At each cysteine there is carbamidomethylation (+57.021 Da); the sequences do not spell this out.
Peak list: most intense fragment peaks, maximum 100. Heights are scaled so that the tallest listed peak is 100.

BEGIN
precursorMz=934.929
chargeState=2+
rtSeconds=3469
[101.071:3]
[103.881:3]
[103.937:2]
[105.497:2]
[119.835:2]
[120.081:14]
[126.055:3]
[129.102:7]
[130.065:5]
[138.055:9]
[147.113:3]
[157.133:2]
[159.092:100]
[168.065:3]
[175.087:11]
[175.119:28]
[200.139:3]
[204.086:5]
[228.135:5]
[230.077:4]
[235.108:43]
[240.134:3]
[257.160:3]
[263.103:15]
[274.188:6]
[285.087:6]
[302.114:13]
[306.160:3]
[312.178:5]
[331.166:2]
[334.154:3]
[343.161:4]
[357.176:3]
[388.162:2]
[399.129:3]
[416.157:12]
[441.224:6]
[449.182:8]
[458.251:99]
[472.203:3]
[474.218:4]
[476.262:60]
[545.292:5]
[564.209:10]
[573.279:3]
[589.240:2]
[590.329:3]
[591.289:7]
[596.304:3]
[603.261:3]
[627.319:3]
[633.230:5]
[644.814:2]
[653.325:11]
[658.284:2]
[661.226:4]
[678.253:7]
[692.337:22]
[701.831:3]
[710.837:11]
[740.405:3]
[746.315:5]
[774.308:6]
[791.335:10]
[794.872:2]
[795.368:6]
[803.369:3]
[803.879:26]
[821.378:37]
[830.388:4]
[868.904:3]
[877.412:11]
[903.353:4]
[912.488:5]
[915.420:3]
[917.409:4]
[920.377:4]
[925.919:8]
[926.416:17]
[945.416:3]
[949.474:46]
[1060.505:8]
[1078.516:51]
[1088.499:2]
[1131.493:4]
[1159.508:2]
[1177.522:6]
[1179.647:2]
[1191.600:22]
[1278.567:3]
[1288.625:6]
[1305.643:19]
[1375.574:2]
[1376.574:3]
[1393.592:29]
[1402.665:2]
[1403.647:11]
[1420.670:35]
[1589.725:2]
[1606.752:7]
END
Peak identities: 120.081 immonium F, 159.092 immonium W, 175.119 y1, 200.139 internal NL-CO, 228.135 internal NL, 230.077 internal DN, 235.108 a2, 257.160 y2-NH3, 263.103 b2, 274.188 y2, 302.114 internal WD, 306.160 internal FW-CO, 334.154 internal FW, 343.161 internal DNL, 357.176 internal NLE, 416.157 internal WDN, 449.182 b3, 458.251 y3-H2O, 472.203 internal DNLE, 474.218 internal KETD, 476.262 y3, 564.209 b4, 573.279 y4-H2O, 591.289 y4, 596.304 y9 2+, 644.814 y10-NH3 2+, 653.325 y10 2+, 661.226 b5-NH3, 678.253 b5, 692.337 y5, 701.831 y11-H2O 2+, 710.837 y11 2+, 774.308 b6-NH3, 791.335 b6, 794.872 y12-H2O 2+, 795.368 y12-NH3 2+, 803.369 y6-H2O, 803.879 y12 2+, 821.378 y6, 868.904 y13-NH3 2+, 877.412 y13 2+, 903.353 b7-NH3, 920.377 b7, 925.919 precursor-H2O 2+, 926.416 precursor-NH3 2+, 949.474 y7, 1060.505 y8-H2O, 1078.516 y8, 1159.508 b9-H2O, 1177.522 b9, 1191.600 y9, 1278.567 b10, 1288.625 y10-NH3, 1305.643 y10, 1375.574 b11-H2O, 1376.574 b11-NH3, 1393.592 b11, 1402.665 y11-H2O, 1403.647 y11-NH3, 1420.670 y11, 1589.725 y12-NH3, 1606.752 y12
Best match: DFWDNLEKETDW[Oxidation]VR (90%)
PTMs: oxidation on W12
Elemental formula: C84H117N21O28
Bond coverage: 13 of 13
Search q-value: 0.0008
From protein: Apolipoprotein A-I (Apoa1, Q00623)
Observed mass: 1867.843 Da
Order not fixed by the main ion series: none

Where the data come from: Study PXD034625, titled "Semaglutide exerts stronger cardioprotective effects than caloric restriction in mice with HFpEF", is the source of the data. The sample is from Mus musculus. Sample conditions: material: blood plasma. Proteolytic enzyme: trypsin. Peptides were fragmented with HCD.